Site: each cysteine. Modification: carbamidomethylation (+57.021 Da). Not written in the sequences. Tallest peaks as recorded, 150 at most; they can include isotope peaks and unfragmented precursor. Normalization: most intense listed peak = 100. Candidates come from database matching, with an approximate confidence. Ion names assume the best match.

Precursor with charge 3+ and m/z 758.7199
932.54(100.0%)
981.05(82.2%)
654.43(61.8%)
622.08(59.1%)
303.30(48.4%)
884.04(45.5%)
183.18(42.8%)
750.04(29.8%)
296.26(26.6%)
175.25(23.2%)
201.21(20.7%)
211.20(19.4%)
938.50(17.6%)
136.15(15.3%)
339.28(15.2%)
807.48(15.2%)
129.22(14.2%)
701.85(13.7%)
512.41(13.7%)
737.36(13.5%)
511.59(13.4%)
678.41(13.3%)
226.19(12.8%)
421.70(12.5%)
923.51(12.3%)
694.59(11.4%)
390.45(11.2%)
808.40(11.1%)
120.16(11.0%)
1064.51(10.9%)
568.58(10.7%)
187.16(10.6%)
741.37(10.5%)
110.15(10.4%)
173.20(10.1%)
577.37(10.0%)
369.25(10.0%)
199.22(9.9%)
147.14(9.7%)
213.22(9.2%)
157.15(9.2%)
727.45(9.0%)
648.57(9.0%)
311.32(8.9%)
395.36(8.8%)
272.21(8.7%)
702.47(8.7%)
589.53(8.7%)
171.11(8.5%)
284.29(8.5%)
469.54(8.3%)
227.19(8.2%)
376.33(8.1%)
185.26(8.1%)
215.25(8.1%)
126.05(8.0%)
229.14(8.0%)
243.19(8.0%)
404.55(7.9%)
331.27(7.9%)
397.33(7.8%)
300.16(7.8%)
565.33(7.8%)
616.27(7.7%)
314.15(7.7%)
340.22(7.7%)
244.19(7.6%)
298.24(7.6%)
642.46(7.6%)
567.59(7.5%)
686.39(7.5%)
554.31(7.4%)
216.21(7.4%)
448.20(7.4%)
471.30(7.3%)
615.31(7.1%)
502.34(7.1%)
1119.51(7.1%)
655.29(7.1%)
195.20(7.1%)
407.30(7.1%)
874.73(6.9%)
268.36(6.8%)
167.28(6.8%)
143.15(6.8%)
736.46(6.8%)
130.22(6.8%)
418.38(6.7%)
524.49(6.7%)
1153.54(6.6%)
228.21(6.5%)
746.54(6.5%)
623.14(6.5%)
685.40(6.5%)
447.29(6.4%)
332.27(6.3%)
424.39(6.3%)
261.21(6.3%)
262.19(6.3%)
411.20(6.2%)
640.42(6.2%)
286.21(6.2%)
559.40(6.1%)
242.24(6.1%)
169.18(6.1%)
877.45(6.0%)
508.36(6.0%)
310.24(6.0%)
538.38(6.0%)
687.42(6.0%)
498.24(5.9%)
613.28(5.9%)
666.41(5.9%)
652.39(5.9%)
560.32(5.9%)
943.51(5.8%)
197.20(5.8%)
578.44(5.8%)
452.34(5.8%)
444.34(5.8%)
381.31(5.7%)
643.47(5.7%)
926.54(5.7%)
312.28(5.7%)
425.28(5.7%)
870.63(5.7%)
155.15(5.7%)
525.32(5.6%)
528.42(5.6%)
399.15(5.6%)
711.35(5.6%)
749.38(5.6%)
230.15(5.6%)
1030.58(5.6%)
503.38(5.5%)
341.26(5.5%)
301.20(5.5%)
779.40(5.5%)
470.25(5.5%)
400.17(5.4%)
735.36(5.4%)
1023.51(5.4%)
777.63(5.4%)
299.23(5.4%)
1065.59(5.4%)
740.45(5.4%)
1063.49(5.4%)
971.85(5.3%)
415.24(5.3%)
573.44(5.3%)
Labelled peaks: 120.16 -> Imm-F; 157.15 -> y1-H2O; 173.20 -> a2; 175.25 -> y1; 183.18 -> b2-H2O; 201.21 -> b2; 296.26 -> b3-H2O; 303.30 -> y2; 418.38 -> y3; 508.36 -> b5; 565.33 -> y4; 577.37 -> y9(2+) or a6; 622.08 -> y17(3+); 648.57 -> y11(2+); 654.43 -> y18(3+); 678.41 -> y5; 702.47 -> b7-H2O; 727.45 -> y13(2+); 807.48 -> y6; 884.04 -> y16(2+); 923.51 -> y17-H2O(2+); 932.54 -> y17(2+); 938.50 -> y7; 981.05 -> y18(2+); 1153.54 -> y9
Candidates, best first:
* VTLPPPDTSAAASQMELFDKR (99%)
Mods: none; Chemical formula: C99H160N26O33S; Calculated mass: 2273.1362 Da; Matched intensity: 41%; Bond coverage: 14 of 20; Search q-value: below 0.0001; From protein: Putative virion structural protein 8 (SPN3US_0081, G5DEH4); Location: 708-728; Observed mass: 2273.138 Da; Order taken from the database: V1-T2, P6-T8, S9-A10, S13-Q14

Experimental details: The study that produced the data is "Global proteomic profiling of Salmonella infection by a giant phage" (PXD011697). This one is from Salmonella phage SPN3US. Sample details: material: cells; medium: M9CA medium with glucose. Cleaved with trypsin. The instrument was Orbitrap Fusion Lumos. MS2 resolution: low (0.5 m/z tolerance).